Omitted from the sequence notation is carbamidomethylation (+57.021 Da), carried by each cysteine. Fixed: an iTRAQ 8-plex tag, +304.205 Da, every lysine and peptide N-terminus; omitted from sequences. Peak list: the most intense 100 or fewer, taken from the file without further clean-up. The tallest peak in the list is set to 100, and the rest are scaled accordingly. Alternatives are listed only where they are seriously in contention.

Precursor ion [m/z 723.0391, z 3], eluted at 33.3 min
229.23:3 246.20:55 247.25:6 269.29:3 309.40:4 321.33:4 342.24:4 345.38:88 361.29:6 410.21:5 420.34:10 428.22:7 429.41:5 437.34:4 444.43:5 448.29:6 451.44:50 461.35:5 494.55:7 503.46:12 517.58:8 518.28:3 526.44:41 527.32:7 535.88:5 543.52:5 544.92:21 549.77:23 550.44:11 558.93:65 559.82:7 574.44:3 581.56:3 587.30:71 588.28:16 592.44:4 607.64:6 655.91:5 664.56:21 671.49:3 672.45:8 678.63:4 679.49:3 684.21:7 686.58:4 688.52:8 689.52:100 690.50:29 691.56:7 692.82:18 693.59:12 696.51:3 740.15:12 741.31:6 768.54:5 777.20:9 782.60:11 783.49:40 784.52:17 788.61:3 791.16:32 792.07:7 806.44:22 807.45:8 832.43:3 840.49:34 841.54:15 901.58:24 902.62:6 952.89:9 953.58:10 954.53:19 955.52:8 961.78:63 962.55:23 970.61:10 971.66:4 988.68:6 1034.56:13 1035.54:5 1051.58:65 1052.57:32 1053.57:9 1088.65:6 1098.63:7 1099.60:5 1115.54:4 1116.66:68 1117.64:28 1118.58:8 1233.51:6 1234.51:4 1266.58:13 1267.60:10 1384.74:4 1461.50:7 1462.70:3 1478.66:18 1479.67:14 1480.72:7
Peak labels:
246.20 y2 +AR
361.29 y3 +D
587.30 y5 +PE
783.49 y7 +PV
840.49 y8 +G
954.53 y9 +N
1051.58 y10 +P
526.44 y10^2
1266.58 y12 +SQ
1478.66 y14 +PD
740.15 y14^2
461.35 b1 +R
574.44 b2 +L
689.52 b3 +D
345.38 b3^2
901.58 b5 +PD
451.44 b5^2
988.68 b6 +S
1116.66 b7 +Q
558.93 b7^2
607.64 b8^2 +P
664.56 b9^2 +N
1384.74 b10 +G
692.82 b10^2
791.16 b12^2 +PV
961.78 b15^2 +PED
229.23 y2-NH3
1034.56 y10-NH3
671.49 b3-H2O
672.45 b3-NH3
768.54 b4-H2O
970.61 b6-H2O
1098.63 b7-H2O
1088.65 a7
588.28 y5 iso1
690.50 b3 iso1
784.52 y7 iso1
841.54 y8 iso1
902.62 b5 iso1
955.52 y9 iso1
1035.54 y10-NH3 iso1
1052.57 y10 iso1
1117.64 b7 iso1
1267.60 y12 iso1
1479.67 y14 iso1
ID: RLDPDSQPNGPVPEDAR
Match probability: 0.99
Modified residues: only the fixed ones
Matched intensity: 75%
Bonds covered: 12 of 16
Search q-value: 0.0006
Protein: Protein FAM246A-like (LOC120095536, A0A8I6AW96)
Protein positions: 29-45
Neutral mass: 2166.095 Da

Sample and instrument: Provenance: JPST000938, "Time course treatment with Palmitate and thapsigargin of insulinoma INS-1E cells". Origin (species): Rattus rattus. The sample: material: INS-1E insulinoma cells; strain: INS-1E. The protease here was trypsin. The peptide ions were fragmented by CID; the mass spectrometer was LTQ Orbitrap Velos. Fragment tolerance: 0.5 m/z.